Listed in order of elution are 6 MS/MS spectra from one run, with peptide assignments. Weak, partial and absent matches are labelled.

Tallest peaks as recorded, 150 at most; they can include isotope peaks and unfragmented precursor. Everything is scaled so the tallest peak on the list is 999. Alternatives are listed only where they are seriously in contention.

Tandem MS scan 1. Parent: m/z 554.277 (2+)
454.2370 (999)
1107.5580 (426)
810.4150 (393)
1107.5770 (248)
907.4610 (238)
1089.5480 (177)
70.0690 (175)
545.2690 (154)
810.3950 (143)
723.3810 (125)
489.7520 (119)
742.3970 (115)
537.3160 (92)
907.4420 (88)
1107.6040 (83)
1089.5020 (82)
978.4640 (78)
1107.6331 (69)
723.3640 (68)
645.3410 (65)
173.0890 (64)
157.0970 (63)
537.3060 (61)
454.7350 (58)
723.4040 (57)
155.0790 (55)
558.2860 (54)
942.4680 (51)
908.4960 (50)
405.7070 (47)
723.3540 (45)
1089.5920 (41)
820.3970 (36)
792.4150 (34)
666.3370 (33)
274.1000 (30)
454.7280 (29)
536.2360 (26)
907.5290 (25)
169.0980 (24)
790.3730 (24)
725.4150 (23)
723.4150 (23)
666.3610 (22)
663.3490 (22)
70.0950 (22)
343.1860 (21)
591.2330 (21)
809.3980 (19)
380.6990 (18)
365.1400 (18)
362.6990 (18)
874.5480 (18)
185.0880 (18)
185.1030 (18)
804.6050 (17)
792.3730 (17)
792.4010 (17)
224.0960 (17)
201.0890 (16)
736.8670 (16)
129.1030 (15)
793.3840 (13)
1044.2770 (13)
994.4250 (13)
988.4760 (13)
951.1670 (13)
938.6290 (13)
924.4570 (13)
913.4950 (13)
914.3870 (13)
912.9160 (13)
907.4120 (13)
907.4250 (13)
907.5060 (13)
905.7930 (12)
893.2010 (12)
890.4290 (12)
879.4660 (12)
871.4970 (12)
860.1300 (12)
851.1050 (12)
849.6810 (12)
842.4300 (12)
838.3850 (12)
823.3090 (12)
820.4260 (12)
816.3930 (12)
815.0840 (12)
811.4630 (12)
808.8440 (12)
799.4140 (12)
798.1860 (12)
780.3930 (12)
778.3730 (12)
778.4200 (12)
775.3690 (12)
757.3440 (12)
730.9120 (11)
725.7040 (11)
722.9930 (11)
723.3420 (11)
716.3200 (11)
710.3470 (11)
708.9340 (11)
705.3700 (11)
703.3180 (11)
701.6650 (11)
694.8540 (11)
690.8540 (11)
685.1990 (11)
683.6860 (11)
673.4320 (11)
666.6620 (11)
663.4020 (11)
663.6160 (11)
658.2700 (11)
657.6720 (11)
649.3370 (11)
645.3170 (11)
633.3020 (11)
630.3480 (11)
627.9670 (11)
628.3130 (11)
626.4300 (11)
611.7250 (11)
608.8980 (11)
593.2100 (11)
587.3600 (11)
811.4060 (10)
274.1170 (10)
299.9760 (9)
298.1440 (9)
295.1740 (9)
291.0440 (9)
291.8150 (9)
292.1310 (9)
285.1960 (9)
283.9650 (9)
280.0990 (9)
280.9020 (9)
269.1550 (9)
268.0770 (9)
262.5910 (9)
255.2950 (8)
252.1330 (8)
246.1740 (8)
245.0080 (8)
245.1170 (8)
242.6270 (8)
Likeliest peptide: EAPSGESRKF
Match probability: 0.98
Other candidates: none in contention
Modifications: none
Formula: C47H74N14O17
Backbone bonds with an ion: 8 of 9
Observed mass: 1106.539 Da
Stretches of unproven order: R8-K9
Identified fragments: y4 (537.3160), y5 +E (666.3610), y6 +G (723.3810), y7 +S (810.4150), y7^2 (405.7070), y8 +P (907.4610), y8^2 (454.2370), y9^2 +A (489.7520), b2 +EA (201.0890), b3 +P (298.1440), b7 (658.2700), b9 +RK (942.4680), y5-NH3 (649.3370), y6-H2O (705.3700), y7-H2O (792.4010), y8-NH3 (890.4290), b9-H2O (924.4570), a2 (173.0890), precursor-H2O^2 (545.2690), internal AP (169.0980), y8^2 M+1 (454.7350)

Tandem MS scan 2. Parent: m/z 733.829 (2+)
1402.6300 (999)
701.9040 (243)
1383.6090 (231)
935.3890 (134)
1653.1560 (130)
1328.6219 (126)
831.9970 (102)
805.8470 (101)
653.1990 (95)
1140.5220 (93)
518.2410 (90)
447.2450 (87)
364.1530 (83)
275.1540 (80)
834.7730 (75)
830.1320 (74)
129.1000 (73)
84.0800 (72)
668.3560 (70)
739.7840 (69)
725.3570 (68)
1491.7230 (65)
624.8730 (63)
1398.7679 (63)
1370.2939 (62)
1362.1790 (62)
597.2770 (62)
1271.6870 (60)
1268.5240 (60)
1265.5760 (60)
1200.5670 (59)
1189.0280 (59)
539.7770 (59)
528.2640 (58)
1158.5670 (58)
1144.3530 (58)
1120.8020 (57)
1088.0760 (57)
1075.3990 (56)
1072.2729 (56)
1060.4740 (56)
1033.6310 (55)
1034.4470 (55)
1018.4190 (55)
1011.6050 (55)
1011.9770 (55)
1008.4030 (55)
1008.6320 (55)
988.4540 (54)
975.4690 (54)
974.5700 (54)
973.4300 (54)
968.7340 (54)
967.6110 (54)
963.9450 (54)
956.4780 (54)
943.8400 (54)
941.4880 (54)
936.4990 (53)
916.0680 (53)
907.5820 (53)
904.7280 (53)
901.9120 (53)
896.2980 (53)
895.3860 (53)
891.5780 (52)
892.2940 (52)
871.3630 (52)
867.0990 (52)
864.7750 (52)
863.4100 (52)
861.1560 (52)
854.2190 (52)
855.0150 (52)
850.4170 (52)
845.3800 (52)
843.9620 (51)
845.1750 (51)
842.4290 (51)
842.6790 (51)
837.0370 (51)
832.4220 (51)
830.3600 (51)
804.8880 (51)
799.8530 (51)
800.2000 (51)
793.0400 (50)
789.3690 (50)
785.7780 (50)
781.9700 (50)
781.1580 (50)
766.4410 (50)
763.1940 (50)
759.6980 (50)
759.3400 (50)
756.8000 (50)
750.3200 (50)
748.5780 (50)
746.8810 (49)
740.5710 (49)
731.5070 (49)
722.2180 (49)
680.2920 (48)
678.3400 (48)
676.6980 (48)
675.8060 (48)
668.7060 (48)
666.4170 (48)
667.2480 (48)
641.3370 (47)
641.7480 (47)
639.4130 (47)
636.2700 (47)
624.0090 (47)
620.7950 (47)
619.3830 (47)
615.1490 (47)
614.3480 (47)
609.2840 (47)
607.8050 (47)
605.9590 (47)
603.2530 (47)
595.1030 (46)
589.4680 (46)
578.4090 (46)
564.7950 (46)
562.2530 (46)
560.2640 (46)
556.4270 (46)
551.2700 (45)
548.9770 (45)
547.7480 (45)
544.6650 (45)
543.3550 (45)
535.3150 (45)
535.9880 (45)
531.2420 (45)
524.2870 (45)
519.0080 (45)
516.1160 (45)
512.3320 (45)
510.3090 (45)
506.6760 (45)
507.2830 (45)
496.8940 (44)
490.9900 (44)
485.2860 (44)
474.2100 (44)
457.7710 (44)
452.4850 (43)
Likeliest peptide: no confident match
Observed mass: 1465.643 Da

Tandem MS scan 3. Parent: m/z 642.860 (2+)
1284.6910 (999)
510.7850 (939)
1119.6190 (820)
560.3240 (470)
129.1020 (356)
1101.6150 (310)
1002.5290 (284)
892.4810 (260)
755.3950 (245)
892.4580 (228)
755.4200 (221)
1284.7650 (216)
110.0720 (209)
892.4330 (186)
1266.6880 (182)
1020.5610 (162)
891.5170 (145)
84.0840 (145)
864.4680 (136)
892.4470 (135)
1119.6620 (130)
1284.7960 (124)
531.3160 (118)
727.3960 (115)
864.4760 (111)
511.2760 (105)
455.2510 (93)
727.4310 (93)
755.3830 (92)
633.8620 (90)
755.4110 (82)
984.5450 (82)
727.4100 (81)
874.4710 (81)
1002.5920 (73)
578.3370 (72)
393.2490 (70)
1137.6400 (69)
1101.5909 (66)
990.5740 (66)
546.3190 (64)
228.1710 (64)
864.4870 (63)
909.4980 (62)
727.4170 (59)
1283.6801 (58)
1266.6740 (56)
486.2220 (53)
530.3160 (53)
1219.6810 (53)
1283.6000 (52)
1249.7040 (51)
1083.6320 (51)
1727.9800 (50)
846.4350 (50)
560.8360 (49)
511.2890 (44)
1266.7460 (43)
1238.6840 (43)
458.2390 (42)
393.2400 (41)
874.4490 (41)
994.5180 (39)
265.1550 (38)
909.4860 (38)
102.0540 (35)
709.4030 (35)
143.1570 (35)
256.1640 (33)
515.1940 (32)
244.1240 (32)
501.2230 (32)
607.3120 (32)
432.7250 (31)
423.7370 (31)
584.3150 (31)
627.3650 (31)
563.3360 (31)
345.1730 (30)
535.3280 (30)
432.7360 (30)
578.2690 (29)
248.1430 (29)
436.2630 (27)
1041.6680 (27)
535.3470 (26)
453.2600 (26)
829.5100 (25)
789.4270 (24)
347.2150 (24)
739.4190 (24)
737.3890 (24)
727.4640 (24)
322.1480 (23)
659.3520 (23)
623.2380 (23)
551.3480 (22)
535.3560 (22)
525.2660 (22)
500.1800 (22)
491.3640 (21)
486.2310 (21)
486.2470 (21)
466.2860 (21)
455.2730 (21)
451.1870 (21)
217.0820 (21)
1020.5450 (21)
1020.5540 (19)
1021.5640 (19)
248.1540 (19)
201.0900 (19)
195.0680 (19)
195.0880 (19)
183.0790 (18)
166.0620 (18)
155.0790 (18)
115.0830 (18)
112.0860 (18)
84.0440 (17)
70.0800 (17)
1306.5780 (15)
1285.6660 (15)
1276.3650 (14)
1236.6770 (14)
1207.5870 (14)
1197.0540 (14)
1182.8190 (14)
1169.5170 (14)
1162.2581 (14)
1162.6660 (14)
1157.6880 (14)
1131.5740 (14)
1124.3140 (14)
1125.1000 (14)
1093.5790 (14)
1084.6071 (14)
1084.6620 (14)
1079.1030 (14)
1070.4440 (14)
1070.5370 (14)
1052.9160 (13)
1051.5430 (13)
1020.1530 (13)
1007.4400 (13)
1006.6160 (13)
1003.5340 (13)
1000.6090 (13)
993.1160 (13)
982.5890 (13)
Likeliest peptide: EAERVGLHKVF
Match probability: 0.95
Other candidates: none in contention
Modifications: none
Formula: C58H93N17O16
Backbone bonds with an ion: 7 of 10
Protein: DNA topoisomerase 2-alpha (TOP2A, P11388)
Observed mass: 1283.705 Da
Stretches of unproven order: E3-R4, V5-L7
Identified fragments: y2 +VF (265.1550), y3 +K (393.2490), y4 +H (530.3160), y10^2 (578.3370), b2 +EA (201.0900), b4 +ER (486.2220), b7 +VGL (755.4110), b8 +H (892.4580), b9 +K (1020.5610), b9^2 (510.7850), b10 +V (1119.6190), b10^2 (560.3240), y10-H2O (1137.6400), b2-H2O (183.0790), b7-H2O (737.3890), b8-H2O (874.4490), b9-H2O (1002.5290), b10-H2O (1101.6150), a1 (102.0540), a4 (458.2390), a7 (727.4100), a8 (864.4680), precursor-H2O^2 (633.8620), immonium E-H2O (84.0440), immonium H (110.0720), immonium R-NH3 (112.0860), b9^2 M+1 (511.2890), b9-H2O M+1 (1003.5340), b9 M+1 (1021.5640)

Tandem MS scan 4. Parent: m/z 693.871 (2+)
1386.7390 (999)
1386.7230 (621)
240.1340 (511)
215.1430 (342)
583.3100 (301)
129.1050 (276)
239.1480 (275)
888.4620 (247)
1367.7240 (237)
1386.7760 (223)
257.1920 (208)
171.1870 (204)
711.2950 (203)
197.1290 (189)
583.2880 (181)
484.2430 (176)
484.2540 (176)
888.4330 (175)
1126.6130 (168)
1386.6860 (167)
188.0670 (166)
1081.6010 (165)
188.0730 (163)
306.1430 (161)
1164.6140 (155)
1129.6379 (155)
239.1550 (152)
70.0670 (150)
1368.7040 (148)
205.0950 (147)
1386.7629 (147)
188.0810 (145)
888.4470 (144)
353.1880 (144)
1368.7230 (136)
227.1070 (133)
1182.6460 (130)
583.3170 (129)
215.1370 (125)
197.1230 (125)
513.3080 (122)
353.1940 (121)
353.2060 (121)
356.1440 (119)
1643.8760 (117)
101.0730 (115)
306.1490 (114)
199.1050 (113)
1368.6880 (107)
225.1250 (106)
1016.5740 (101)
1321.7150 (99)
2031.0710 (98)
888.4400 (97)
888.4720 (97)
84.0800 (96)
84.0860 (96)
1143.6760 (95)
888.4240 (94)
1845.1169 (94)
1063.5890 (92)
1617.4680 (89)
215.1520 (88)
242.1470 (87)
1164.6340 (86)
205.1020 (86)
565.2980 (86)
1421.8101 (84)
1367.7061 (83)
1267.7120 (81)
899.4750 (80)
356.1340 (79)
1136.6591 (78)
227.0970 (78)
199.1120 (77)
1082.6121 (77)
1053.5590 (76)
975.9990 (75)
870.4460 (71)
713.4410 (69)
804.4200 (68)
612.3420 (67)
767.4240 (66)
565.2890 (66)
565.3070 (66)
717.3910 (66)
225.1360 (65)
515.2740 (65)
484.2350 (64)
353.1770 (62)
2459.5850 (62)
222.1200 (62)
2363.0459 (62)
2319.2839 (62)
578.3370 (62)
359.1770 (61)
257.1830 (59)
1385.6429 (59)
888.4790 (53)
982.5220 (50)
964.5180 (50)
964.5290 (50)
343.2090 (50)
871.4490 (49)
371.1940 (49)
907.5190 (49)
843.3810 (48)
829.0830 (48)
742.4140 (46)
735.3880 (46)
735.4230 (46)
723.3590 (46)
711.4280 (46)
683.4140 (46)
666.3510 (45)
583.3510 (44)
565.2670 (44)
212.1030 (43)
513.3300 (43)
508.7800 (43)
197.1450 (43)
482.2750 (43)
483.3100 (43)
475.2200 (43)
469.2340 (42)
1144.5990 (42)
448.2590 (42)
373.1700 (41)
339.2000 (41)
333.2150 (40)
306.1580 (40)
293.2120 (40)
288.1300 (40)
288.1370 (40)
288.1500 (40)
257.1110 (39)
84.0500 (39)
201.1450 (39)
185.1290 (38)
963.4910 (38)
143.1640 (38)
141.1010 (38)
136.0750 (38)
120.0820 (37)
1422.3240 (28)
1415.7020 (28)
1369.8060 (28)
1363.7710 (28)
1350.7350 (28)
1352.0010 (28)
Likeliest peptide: EIQKPEEKVTW
Match probability: 0.90
Other candidates: none in contention
Modifications: none
Formula: C63H99N15O20
Backbone bonds with an ion: 6 of 10
Protein: Splicing factor 3A subunit 1 (SF3A1, Q15459)
Observed mass: 1385.727 Da
Stretches of unproven order: E1-I2, P5-K8
Identified fragments: y1 +W (205.0950), y2 +T (306.1430), y7 (888.4470), y8^2 +K (508.7800), y9 +Q (1144.5990), b3 +EIQ (371.1940), b8 (982.5220), b9 +V (1081.6010), b10 +T (1182.6460), y2-H2O (288.1370), y7-H2O (870.4460), y9-H2O (1126.6130), b2-H2O (225.1250), b3-H2O (353.1770), b5-H2O (578.3370), b8-H2O (964.5180), b9-H2O (1063.5890), b10-H2O (1164.6340), b10-NH3^2 (583.3100), a2 (215.1370), precursor (1386.7230), immonium P (70.0670), immonium K-NH3 (84.0800), y7-H2O M+1 (871.4490), b9 M+1 (1082.6121)

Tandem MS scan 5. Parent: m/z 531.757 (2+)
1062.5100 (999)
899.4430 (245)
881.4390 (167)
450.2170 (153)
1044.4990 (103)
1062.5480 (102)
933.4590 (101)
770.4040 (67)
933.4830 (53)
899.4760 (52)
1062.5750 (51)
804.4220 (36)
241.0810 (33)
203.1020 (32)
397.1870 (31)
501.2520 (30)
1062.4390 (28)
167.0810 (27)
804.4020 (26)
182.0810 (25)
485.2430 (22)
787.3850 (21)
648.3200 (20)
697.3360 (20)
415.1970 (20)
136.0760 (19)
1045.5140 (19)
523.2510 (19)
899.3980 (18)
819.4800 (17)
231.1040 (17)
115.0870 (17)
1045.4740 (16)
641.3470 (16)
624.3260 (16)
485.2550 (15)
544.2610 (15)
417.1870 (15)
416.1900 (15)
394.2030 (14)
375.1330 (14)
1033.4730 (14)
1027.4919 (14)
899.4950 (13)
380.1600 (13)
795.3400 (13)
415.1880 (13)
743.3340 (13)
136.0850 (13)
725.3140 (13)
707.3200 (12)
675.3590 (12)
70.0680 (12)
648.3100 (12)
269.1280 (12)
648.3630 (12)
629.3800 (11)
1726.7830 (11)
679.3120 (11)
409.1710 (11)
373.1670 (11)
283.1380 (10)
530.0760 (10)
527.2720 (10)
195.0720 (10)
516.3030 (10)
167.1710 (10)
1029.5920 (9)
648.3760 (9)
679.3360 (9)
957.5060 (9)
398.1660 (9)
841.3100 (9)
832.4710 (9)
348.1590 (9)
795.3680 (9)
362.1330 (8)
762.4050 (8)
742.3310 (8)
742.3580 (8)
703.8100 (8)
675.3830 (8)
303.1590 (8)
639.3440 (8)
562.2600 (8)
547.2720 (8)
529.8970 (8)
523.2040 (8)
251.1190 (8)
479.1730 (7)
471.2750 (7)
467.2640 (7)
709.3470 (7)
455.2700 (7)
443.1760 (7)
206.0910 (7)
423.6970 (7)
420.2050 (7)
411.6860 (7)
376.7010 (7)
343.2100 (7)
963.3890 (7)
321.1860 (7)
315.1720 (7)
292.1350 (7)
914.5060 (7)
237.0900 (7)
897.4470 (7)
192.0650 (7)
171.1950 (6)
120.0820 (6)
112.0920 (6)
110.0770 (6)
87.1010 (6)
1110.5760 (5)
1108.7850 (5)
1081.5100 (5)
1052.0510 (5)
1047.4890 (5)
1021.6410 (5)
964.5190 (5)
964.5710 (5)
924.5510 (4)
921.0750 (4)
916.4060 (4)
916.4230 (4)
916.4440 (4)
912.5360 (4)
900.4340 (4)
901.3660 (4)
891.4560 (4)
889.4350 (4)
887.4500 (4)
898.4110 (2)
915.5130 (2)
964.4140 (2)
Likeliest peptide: EERFYRY
Match probability: 0.90
Other candidates: none in contention
Modifications: none
Formula: C49H67N13O14
Backbone bonds with an ion: 6 of 6
Observed mass: 1061.499 Da
Stretches of unproven order: none
Identified fragments: y1 +Y (182.0810), y3 +YR (501.2520), y4 +F (648.3100), y5 +R (804.4220), y6 +E (933.4590), b3 +EER (415.1970), b4 +F (562.2600), b5 +Y (725.3140), b6 +R (881.4390), y5-NH3 (787.3850), y5-NH3^2 (394.2030), y6-NH3 (916.4440), b2-H2O (241.0810), b3-H2O (397.1870), b3-NH3 (398.1660), b4-H2O (544.2610), b5-H2O (707.3200), a5 (697.3360), precursor-NH3^2 (523.2510), precursor (1062.5100), immonium F (120.0820), immonium Y (136.0760)

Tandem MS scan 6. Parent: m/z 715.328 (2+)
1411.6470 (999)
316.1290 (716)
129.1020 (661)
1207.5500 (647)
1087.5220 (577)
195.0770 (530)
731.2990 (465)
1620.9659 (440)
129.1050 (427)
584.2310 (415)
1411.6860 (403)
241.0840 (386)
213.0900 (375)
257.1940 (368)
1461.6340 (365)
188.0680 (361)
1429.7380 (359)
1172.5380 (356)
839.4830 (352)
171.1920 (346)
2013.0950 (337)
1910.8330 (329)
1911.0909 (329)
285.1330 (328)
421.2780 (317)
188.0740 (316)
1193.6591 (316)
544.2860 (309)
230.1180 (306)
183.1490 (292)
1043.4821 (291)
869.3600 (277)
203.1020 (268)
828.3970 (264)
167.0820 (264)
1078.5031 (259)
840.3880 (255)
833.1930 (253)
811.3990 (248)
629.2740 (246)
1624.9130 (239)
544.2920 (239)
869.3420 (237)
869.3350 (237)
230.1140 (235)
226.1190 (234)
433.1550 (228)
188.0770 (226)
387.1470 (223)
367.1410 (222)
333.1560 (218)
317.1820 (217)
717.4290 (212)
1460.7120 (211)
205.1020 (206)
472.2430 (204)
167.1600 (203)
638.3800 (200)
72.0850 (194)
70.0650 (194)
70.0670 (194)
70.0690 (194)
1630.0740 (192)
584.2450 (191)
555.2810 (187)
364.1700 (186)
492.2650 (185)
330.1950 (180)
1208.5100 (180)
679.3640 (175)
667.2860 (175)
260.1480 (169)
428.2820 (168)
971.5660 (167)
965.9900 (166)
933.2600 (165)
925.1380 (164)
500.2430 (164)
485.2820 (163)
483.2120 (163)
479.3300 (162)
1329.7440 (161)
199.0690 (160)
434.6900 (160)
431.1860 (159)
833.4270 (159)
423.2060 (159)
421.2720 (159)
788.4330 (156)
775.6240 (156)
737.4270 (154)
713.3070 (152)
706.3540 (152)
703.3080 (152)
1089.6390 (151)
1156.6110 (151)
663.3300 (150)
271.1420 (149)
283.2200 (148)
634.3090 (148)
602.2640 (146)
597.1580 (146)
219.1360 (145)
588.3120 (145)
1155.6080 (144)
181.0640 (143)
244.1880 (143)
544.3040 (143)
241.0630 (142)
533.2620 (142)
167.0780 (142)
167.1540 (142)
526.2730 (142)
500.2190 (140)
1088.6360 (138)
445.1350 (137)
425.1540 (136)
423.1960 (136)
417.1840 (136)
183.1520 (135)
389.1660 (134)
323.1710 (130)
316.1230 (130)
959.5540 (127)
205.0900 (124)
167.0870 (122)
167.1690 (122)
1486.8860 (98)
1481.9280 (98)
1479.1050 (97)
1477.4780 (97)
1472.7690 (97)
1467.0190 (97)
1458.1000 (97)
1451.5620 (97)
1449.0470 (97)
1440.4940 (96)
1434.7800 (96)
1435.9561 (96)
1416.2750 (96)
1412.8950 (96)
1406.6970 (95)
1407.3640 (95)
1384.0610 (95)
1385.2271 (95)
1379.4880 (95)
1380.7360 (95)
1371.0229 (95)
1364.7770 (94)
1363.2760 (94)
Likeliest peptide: QEESQFHPLEW
Match probability: 0.90
Other candidates: none in contention
Modifications: none
Formula: C65H88N16O21
Backbone bonds with an ion: 3 of 10
Protein: E3 ubiquitin-protein ligase RNF213 (RNF213, Q63HN8)
Observed mass: 1428.641 Da
Stretches of unproven order: Q1-E2, S4-Q5, F6-W11
Identified fragments: y6 (828.3970), y8 +SQ (1043.4821), y9 +E (1172.5380), b3 +QEE (387.1470), y2-H2O (316.1290), y5-H2O (663.3300), b2-NH3 (241.0840), b5-H2O (584.2310), b6-H2O (731.2990), b7-NH3 (869.3420), b7-H2O^2 (434.6900), b8-H2O^2 (483.2120), b9-H2O (1078.5031), b10-H2O (1207.5500), b10-NH3 (1208.5100), a2 (230.1140), internal SQFH (500.2190), immonium P (70.0650)

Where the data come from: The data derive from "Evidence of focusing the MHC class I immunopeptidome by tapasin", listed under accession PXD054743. Organism(s): Homo sapiens. The study asks whether the peptide-editing chaperone tapasin focuses the MHC class I peptide repertoire toward high-affinity ligands. MHC class I peptides were eluted from 721.220 cells engineered to express tapasin and one of three closely related allomorphs: HLA-B*44:02 (tapasin dependent), HLA-B*44:05 (tapasin independent) or HLA-B*44:05 W147A (tapasin dependent). The peptides of each line were fractionated into pools and analysed by mass spectrometry. Experimental condition: strain: LCL 721.220; material: B-lymphoblast cell line; genotype: HLA-B*44:02 with tapasin; extract: MHC class I immunoaffinity purified peptides, acid eluted; fraction: 5. The experiment did not involve protease digestion of the sample. The data come from TripleTOF 5600.